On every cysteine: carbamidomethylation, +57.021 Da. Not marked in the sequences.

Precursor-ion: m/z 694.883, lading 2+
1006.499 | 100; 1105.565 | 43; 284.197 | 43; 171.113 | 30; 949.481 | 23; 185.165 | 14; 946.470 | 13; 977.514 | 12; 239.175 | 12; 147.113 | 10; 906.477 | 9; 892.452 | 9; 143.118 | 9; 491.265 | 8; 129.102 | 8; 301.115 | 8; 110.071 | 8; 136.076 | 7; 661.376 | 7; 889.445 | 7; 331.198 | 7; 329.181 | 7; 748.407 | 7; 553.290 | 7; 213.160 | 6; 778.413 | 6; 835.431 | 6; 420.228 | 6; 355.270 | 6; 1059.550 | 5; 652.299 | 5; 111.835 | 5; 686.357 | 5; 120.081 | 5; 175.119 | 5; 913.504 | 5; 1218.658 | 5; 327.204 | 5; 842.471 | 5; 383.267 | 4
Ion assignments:
147.113 y1
420.228 y3
491.265 y4
661.376 y6
748.407 y7
835.431 y8
892.452 y9
949.481 y10
1006.499 y11
1105.565 y12
553.290 y12++
1218.658 y13
171.113 b2
284.197 b3
383.267 b4
129.102 y1-H2O
143.118 a2
355.270 a4
686.357 precursor-NH3++
185.165 int(IV-CO)
213.160 int(IV)
327.204 int(IVGG)
329.181 int(SGLA)
Hits:
* VAIVGGGSSGLACIK (prob. 99%)
Bond coverage: 11 of 14 | Observed mass: 1387.751 Da
Further peaks fit a co-eluting peptide: GQDLAQLM(ox)TEIR, 2+, precursor 695.85. Ions: y1 175.119, b3 301.115, y6 778.413, y7 906.477, y8 977.514

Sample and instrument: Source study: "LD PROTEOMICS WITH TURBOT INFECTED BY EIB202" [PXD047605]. Sample species: Scophthalmus maximus. Sample details: material: liver lipid droplets; time: 48 hours post-injection; treatment: PBS injection (control). The protease used was trypsin. Data were collected with HCD fragmentation on Q Exactive HF.